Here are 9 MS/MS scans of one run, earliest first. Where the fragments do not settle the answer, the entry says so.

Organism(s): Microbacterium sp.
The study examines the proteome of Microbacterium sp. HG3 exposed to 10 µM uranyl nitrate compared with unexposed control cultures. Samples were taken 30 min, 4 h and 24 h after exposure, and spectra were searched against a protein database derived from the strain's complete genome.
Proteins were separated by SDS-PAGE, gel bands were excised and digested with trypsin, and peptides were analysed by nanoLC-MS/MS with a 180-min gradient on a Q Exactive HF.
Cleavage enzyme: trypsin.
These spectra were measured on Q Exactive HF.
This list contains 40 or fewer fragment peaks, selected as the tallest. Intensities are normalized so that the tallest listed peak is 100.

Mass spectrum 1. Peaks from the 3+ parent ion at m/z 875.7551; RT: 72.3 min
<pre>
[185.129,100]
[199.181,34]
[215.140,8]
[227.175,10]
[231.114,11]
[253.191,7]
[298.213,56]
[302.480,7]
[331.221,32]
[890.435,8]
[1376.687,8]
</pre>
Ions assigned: 331.221 -> y2 +RR, 890.435 -> y8, 185.129 -> b2 +AI, 298.213 -> b3 +L, 199.181 -> internal IL-CO, 227.175 -> internal IL
Interpretation: AILIDDGSTDETGAIFDNATSADRR at M+1 - about even, 60%
Neutral mass: 2624.243 Da (M+1 peak)

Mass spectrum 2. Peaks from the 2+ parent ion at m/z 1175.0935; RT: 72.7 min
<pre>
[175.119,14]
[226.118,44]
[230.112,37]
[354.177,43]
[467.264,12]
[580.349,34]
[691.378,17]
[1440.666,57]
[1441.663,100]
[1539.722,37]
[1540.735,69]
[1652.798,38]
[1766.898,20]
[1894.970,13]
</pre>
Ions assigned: 175.119 -> y1 +R, 1440.666 -> y13, 1539.722 -> y14 +V, 1652.798 -> y15 +L, 230.112 -> b2 +TQ, 354.177 -> internal QPQ, 1441.663 -> y13 13C, 1540.735 -> y14 13C
Interpretation: TQPQGALLVGSVNYDDAETTIR at M+1 - about even, 60%
Neutral mass: 2348.172 Da (M+1 peak)

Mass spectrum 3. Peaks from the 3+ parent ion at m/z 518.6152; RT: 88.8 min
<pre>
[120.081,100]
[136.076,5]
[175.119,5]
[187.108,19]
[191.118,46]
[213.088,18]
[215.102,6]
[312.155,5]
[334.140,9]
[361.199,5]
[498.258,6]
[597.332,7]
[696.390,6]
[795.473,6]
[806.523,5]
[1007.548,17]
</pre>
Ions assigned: 175.119 -> y1 +R, 361.199 -> y2 +W, 498.258 -> y3 +H, 597.332 -> y4 +V, 696.390 -> y5 +V, 795.473 -> y6 +V, 1007.548 -> y8 +PD, 334.140 -> b3 +AFD, 191.118 -> a2, 187.108 -> internal DV-CO, 213.088 -> internal PD, 215.102 -> internal DV, 312.155 -> internal PDV, 120.081 -> imm(F)
Interpretation: AFDVIPDVVVHWR at M+1 - almost certain, 99%
Theoretical neutral mass: 1551.8198 Da
Neutral mass: 1552.824 Da (M+1 peak)

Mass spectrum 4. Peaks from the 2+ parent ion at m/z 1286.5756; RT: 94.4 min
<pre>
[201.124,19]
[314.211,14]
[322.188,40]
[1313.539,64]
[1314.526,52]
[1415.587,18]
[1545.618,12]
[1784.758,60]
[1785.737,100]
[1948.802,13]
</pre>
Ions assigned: 322.188 -> y2 +FR, 1313.539 -> y11, 1545.618 -> y13 +MT, 1784.758 -> y16 +PAA, 201.124 -> b2 +TV, 314.211 -> b3 +L
Interpretation: TVLYFYPAAMTPGC[+57.0215]TTEAC[+57.0215]DFR at M+1 - highly likely, 90%
Theoretical neutral mass: 2570.1280 Da
Neutral mass: 2571.137 Da (M+1 peak)

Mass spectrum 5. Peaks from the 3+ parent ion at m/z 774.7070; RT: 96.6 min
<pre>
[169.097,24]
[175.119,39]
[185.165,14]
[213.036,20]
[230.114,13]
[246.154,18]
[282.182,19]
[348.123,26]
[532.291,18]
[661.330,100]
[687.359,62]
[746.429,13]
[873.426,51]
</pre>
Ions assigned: 175.119 -> y1 +R, 246.154 -> y2 +A, 687.359 -> y6, 873.426 -> y8 +GE, 348.123 -> b3 +MTD, 169.097 -> internal PA, 282.182 -> internal LPA
Interpretation: MTDLPAIVDADTGFGEPMNVAR at M+2 - about even, 60%
Neutral mass: 2321.099 Da (M+2 peak)

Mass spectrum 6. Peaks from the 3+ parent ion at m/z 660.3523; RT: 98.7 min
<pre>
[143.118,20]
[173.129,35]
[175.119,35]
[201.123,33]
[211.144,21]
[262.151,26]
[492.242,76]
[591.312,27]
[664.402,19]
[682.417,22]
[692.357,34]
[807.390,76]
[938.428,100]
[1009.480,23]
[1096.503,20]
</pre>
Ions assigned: 175.119 -> y1 +R, 262.151 -> y2 +S, 492.242 -> y4 +TE, 591.312 -> y5 +V, 692.357 -> y6 +T, 807.390 -> y7 +D, 938.428 -> y8 +M, 1009.480 -> y9 +A, 1096.503 -> y10 +S, 201.123 -> b2 +IS, 682.417 -> b7, 664.402 -> b7-H2O, 173.129 -> a2, 211.144 -> internal PL
Interpretation: ISVATPLLSSAMDTVTESR at M+1 - highly likely, 90%
Theoretical neutral mass: 1977.0089 Da
Protein match: IMP dehydrogenase (guaB, A0ACD4B9H0)
Neutral mass: 1978.035 Da (M+1 peak)

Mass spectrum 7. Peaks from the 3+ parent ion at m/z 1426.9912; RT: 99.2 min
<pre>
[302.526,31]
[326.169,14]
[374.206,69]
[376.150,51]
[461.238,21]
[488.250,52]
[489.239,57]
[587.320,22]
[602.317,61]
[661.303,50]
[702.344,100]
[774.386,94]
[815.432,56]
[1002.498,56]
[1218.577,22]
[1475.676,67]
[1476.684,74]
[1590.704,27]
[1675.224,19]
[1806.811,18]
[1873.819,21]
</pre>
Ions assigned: 661.303 -> y5, 774.386 -> y6 +I, 1002.498 -> y8 +LD, 1218.577 -> y10 +TD, 1475.676 -> y13 +GAE, 1590.704 -> y14 +D, 1806.811 -> y16 +TD, 326.169 -> b3 +LDP, 489.239 -> b4 +Y, 602.317 -> b5 +L, 815.432 -> b7 +NV, 461.238 -> a4, 374.206 -> internal PYL, 376.150 -> internal DPY, 488.250 -> internal PYLN, 587.320 -> internal PYLNV, 702.344 -> internal PYLNVD, 1476.684 -> y13 13C
Interpretation: LDPYLNVDPGTMNPFQHGEVFVTDDGAETDLDIGHYER at M+2 - more likely than not, 80%
Neutral mass: 4277.952 Da (M+2 peak)

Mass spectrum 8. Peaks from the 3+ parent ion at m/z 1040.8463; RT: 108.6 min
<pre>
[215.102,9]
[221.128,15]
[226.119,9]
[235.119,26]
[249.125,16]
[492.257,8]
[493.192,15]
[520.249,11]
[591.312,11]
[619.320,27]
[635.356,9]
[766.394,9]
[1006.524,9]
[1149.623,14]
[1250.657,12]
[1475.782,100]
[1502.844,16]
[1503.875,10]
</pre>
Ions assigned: 635.356 -> y6, 215.102 -> b2 +VD, 520.249 -> b5 +APH, 619.320 -> b6 +V, 766.394 -> b7 +F, 492.257 -> a5
Interpretation: VDAPHVFPM[+15.9949]AGPPMFLRDDLFDFNGLGK at M+1 - less likely, 30%; else VDAPHVFPMAGPPM[+15.9949]FLRDDLFDFNGLGK at M+1 - less likely, 25%
The fragments leave the site open.
Neutral mass: 3119.517 Da (M+1 peak)

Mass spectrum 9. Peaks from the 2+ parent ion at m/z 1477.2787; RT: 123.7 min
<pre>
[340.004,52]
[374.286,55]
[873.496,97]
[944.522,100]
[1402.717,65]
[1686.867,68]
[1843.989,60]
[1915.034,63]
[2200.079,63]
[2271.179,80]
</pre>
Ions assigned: 873.496 -> y8, 944.522 -> y9 +A, 1686.867 -> y17
Interpretation: ELAQQIADGLAGVDGIASAEVAGPGFINIR at M+1 - about even, 60%
Neutral mass: 2952.543 Da (M+1 peak)